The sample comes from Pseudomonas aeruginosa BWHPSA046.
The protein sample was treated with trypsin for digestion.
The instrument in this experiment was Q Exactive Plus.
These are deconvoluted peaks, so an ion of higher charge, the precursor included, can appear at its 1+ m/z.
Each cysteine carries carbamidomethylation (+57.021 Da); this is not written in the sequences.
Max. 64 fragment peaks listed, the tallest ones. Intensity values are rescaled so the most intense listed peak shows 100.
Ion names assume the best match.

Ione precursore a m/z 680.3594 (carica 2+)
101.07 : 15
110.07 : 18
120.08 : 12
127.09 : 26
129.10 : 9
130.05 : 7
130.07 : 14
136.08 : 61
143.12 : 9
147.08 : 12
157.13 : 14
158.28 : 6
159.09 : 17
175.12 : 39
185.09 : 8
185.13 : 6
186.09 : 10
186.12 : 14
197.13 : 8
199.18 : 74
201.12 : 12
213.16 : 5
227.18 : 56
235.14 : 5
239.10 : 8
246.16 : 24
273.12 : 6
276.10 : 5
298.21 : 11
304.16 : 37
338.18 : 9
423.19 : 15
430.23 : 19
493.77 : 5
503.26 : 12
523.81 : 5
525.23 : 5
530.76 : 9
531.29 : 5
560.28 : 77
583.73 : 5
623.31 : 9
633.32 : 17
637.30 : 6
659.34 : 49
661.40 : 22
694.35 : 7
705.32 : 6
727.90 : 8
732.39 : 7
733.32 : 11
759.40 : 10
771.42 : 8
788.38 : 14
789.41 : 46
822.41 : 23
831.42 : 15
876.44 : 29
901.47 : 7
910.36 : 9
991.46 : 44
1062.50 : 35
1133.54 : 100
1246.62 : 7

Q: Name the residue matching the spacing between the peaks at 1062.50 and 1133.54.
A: Between the peaks lies a gap of 71.04, matching alanine (A), for which the residue mass is 71.04.

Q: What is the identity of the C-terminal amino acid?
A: R, arginine.

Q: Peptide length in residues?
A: The peptide is 13 residues long.

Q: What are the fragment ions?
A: 175.12: y1, 304.16: y2, 633.32: y5, 732.39: y6, 789.41: y7, 876.44: y8, 991.46: y9, 1062.50: y10, 1133.54: y11, 1246.62: y12, 227.18: b2, 298.21: b3, 199.18: a2, 157.13: int LA-CO, 185.13: int LA, 201.12: int VT

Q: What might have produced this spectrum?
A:
- LLAADSGVTLDER - confident, 99%

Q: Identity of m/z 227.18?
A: mz=227.18; ion=b2; description=the first 2 residues (LL), charge 1+

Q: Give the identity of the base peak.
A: Ion: y11. m/z: 1133.54. Corresponds to the last 11 residues (AADSGVTLDER), charge 1+.